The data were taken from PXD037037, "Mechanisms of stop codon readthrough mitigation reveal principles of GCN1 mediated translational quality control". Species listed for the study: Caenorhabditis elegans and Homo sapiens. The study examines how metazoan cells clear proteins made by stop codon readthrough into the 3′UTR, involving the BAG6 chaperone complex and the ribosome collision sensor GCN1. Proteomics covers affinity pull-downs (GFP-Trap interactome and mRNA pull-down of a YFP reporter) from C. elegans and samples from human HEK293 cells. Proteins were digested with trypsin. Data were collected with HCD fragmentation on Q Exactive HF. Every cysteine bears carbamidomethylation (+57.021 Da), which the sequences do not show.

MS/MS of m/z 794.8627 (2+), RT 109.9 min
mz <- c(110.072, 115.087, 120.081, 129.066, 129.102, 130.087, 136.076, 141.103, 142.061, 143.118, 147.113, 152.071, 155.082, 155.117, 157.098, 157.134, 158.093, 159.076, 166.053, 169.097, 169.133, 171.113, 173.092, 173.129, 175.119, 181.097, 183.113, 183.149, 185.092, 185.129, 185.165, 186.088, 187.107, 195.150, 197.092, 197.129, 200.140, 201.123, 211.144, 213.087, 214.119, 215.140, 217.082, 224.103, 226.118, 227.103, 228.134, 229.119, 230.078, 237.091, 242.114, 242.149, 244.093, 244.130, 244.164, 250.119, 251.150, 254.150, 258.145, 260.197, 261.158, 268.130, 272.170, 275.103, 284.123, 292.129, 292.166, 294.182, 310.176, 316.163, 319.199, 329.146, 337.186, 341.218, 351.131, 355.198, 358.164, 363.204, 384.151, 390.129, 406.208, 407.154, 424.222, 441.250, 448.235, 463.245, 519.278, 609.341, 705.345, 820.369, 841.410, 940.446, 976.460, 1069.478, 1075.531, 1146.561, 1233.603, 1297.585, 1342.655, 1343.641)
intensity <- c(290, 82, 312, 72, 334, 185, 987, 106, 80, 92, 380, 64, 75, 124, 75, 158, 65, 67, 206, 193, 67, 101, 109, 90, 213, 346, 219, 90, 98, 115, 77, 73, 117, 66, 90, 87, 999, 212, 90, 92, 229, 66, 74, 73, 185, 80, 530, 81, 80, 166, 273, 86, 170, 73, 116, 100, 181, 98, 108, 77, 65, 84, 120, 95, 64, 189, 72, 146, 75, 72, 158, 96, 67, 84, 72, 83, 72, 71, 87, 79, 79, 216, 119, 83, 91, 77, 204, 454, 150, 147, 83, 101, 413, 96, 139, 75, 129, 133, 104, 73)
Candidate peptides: {"YQDLESEDPAFFK": "99%"}
Modified residues: none | Theoretical neutral mass: 1587.7093 Da | Error: +1.0 ppm | Protein: HECT-type E3 ubiquitin transferase (eel-1, U4PBY0) | Location: 3954-3966 | Organism: Caenorhabditis elegans | Stretches of unproven order: Y1-Q2, S6-D8, P9-A10
Ions assigned: imm F at 120.081; y1-H2O at 129.102; y1-NH3 at 130.087; imm Y at 136.076; y1 at 147.113; b2-NH3 at 275.103; internal-DPA at 284.123; b2 at 292.129; y2 at 294.182; internal-PAF at 316.163; internal-DLE at 358.164; b3-NH3 at 390.129; b3 at 407.154; y3-NH3 at 424.222; y3 at 441.250; y5 at 609.341; y8 at 940.446; y9 at 1069.478; y11 at 1297.585